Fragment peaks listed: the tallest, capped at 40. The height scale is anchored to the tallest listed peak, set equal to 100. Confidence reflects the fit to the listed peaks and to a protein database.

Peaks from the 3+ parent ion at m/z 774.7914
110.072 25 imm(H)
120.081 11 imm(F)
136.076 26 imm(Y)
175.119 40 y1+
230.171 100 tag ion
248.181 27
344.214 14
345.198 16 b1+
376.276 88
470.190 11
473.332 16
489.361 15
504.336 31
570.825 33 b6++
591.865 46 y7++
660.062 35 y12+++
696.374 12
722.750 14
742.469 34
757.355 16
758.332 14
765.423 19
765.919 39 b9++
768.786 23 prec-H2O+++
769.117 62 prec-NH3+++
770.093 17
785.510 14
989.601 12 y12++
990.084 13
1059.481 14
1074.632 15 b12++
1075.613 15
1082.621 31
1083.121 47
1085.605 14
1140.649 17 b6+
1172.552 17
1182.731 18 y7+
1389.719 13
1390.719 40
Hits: {"(+229.16)-DSHK(+229.16)VDNYLK(+229.16)FLR": 0.90}
Mods: a TMT 6/10/11-plex tag on the N-terminus, a TMT 6/10/11-plex tag on K4 and a TMT 6/10/11-plex tag on K10
Chemical formula: C98[13C]12H175N24[15N]3O27
Monoisotopic mass: 2321.3464 Da
Precursor mass error: +2.6 ppm
Intensity explained: 49%
Protein match: Prolactin (Prl, P01237)
Location: 205-217
Measured neutral mass: 2321.352 Da
Stretches of unproven order: S2-D6, N7-L9, K10-L12

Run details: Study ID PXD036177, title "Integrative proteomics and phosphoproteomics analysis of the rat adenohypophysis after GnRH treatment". Sampled organism(s): Rattus norvegicus. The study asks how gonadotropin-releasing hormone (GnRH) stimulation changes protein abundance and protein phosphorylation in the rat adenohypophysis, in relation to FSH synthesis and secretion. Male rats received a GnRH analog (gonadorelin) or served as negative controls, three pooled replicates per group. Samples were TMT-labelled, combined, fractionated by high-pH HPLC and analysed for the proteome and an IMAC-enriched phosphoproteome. Conditions of this sample: material: adenohypophysis; multiplexed conditions: negative control and GnRH (gonadorelin) treated. Proteins were cut into peptides with trypsin. Acquisition: HCD on Q Exactive HF.